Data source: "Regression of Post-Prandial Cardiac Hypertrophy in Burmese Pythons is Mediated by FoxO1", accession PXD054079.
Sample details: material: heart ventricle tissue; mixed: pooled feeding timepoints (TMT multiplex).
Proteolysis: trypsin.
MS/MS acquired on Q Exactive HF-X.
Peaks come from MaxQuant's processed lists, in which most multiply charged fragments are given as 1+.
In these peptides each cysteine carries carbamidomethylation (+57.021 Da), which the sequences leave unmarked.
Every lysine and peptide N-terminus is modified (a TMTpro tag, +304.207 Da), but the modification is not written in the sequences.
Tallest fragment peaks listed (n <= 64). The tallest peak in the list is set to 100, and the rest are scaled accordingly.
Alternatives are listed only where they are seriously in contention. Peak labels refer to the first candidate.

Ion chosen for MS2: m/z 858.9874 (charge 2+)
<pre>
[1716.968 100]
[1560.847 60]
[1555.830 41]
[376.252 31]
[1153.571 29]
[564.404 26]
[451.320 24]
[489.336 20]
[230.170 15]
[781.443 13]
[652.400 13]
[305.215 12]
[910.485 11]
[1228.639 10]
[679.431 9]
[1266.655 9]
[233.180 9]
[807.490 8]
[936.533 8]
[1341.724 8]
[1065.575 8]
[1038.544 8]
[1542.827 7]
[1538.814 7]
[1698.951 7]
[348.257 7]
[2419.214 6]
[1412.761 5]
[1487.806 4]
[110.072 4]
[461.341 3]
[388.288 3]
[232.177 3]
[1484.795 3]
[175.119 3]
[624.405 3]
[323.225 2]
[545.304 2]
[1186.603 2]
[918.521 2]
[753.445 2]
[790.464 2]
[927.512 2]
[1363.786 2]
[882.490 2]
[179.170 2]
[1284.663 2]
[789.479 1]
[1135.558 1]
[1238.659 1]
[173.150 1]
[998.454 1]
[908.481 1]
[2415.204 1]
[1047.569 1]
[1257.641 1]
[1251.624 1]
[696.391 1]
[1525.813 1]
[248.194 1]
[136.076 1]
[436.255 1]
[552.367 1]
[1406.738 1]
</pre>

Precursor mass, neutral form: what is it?
Applying (m/z − 1.00728) × 2 yields 1715.960 Da.

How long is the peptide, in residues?
Peptide length = 9 residues.

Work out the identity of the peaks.
451.320  y1 +K
564.404  y2 +L
679.431  y3 +D
807.490  y4 +Q
936.533  y5 +E
1065.575  y6 +E
1228.639  y7 +Y
1341.724  y8 +L
376.252  b1 +A
489.336  b2 +L
652.400  b3 +Y
781.443  b4 +E
910.485  b5 +E
1038.544  b6 +Q
1153.571  b7 +D
1266.655  b8 +L
789.479  y4-H2O
790.464  y4-NH3
918.521  y5-H2O
1047.569  y6-H2O
1135.558  b7-H2O
348.257  a1
461.341  a2
624.405  a3
753.445  a4
882.490  a5
1238.659  a8
1716.968  precursor
136.076  Imm-Y
305.215  whole tag

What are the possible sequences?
{"ALYEEQDLK": "99%"}

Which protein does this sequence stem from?
Farnesyl pyrophosphate synthase (FDPS, A0A9F5ILU7), residues 298 to 306.

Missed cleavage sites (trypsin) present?
No.

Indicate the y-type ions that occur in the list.
y1, y2, y3, y4, y5, y6, y7 and y8.

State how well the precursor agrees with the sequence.
The theoretical value, m/z 858.9868, yields a relative error of +0.7 ppm.